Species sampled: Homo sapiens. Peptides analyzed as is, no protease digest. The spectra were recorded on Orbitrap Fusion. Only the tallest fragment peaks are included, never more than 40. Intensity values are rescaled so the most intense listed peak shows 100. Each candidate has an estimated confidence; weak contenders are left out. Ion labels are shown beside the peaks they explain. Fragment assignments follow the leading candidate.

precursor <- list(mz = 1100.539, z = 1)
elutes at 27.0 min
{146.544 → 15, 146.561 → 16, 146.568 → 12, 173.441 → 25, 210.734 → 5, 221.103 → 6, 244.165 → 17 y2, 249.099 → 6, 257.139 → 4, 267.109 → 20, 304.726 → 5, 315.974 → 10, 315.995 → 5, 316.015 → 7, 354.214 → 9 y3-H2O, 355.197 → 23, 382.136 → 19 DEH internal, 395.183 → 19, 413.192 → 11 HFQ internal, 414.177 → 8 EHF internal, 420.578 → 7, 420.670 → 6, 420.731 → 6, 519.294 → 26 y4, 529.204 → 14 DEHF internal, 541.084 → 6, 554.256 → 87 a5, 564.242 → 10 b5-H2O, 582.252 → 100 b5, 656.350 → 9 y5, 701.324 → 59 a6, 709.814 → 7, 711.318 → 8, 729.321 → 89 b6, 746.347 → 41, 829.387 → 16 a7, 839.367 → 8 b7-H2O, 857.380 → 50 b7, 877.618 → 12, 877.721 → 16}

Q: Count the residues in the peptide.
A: 9 amino acid residues.

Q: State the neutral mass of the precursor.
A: 1099.532 Da, the result of (m/z minus 1.00728) times 1.

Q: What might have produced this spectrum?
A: SIDEHFQPK, 0.99

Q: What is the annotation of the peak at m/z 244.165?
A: What appears at m/z 244.165 is y2, namely the last 2 residues (PK), charge 1+.

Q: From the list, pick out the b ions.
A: b5, b6 and b7.